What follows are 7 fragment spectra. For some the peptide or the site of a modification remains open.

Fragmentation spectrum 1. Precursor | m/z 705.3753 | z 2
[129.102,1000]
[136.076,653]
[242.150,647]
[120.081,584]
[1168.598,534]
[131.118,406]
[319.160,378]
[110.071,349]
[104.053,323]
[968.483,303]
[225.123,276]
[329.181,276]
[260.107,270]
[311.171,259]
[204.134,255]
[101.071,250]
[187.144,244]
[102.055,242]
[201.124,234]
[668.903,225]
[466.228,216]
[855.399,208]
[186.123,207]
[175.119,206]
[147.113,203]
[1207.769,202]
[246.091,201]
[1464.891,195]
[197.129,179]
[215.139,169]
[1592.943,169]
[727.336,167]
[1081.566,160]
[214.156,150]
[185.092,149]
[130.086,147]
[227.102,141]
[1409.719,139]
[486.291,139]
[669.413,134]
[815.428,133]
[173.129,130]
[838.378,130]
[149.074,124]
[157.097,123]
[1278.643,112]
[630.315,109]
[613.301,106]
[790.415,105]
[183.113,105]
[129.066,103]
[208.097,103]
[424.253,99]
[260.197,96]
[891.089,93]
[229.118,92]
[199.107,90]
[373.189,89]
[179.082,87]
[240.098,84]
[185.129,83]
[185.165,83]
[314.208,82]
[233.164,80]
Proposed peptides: unknown
Precursor neutral mass: 1408.736 Da

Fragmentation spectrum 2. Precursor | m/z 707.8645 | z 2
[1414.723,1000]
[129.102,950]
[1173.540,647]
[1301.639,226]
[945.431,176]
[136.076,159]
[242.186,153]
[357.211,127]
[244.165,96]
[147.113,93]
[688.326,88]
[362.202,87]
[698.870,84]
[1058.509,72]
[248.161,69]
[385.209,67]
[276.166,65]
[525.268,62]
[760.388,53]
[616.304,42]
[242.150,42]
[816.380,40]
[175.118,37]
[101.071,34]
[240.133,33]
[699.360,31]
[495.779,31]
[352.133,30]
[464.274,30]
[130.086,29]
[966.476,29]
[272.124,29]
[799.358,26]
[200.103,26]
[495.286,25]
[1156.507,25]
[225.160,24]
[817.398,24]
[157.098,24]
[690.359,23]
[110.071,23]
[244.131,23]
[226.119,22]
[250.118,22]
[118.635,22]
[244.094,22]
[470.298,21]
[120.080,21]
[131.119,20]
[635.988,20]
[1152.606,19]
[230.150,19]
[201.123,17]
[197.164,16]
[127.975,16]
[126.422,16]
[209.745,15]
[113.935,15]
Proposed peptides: no reliable match
Precursor neutral mass: 1413.714 Da

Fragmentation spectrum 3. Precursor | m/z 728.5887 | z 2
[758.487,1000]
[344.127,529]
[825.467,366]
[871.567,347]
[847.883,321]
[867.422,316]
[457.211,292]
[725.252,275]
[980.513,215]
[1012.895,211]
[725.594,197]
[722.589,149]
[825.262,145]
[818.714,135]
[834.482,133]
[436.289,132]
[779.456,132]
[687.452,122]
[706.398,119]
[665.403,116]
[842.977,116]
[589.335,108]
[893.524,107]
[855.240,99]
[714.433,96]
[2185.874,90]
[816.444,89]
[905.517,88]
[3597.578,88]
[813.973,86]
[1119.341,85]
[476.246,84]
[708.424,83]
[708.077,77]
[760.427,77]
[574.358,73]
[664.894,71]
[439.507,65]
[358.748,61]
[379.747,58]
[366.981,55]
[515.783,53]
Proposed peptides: no peptide assigned
Precursor neutral mass: 1455.163 Da

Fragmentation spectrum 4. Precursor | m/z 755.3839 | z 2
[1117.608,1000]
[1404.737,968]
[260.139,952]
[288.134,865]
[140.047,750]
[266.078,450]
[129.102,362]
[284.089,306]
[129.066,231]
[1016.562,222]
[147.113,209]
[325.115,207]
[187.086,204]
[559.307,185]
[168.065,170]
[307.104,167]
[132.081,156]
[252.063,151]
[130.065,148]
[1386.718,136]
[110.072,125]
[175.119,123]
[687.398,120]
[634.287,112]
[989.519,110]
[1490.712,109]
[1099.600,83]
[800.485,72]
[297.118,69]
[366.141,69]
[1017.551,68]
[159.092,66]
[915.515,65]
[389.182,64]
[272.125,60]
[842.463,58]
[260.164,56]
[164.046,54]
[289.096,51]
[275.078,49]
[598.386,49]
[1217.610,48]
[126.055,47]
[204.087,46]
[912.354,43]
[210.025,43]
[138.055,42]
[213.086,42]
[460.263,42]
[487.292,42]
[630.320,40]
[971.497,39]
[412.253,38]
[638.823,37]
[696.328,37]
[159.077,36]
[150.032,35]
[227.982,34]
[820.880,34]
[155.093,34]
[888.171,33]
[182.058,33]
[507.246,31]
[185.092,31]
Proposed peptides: none found
Precursor neutral mass: 1508.753 Da

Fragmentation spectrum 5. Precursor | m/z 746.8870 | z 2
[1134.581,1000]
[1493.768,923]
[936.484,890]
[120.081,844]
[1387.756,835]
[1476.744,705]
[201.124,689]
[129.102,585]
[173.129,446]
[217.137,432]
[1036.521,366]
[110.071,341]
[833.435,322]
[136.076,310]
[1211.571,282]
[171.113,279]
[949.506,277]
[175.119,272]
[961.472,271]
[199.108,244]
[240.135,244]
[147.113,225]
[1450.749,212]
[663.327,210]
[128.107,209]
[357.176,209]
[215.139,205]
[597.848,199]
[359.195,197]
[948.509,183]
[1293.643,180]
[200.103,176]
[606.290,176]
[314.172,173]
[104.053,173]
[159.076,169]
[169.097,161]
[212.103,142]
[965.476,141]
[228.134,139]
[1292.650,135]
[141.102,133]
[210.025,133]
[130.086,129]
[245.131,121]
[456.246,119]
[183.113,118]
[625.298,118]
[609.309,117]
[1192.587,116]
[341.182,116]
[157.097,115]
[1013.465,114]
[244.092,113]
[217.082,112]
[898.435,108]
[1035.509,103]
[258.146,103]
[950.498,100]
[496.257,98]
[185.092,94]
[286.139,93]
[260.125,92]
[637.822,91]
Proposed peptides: no reliable match
Precursor neutral mass: 1491.759 Da

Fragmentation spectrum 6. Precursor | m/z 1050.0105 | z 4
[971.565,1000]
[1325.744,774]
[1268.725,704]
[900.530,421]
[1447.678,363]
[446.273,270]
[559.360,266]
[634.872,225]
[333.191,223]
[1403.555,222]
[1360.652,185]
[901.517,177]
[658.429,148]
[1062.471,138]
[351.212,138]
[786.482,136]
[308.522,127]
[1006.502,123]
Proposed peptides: {"ATFHTPFMELGQSPEGC[Carbamidomethyl]SSFTFPAIMGPSLANQVLLASR": "90%"}
Monoisotopic mass: 4196.0169 Da; Bonds covered: 12 of 38; Precursor neutral mass: 4196.013 Da
Annotation: 333.191 -> y3 | 446.273 -> y4 | 559.360 -> y5 | 634.872 -> y12^2 | 658.429 -> y6 | 786.482 -> y7 | 900.530 -> y8 | 971.565 -> y9 | 1062.471 -> b9 | 1268.725 -> y12 | 1325.744 -> y13 | 1360.652 -> b12 | 1447.678 -> b13

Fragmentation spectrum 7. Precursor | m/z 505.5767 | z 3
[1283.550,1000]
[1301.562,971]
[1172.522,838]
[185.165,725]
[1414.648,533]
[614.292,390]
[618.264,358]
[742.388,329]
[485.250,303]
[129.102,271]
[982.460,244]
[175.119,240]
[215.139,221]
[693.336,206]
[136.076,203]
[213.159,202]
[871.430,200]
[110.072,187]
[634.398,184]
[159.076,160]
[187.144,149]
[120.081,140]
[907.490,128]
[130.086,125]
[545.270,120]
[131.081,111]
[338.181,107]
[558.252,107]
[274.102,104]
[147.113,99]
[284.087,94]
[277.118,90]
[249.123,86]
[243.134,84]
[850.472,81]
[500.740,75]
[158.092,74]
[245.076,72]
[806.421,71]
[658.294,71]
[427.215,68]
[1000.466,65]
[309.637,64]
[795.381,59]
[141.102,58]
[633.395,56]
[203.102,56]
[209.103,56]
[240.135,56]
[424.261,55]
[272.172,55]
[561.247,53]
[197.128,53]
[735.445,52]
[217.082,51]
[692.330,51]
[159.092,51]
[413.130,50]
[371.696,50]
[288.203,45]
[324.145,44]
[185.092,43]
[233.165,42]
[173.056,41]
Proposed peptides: unassigned
Precursor neutral mass: 1513.708 Da

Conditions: This sample is of Nematostella vectensis origin. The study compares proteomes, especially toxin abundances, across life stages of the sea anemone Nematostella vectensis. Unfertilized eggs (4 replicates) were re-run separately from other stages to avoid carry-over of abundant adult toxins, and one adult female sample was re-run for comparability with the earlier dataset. Protease for the digest: trypsin. The peptides were measured on Q Exactive. Multiply charged fragments may be listed at their singly charged m/z, since the data were charge-deconvoluted.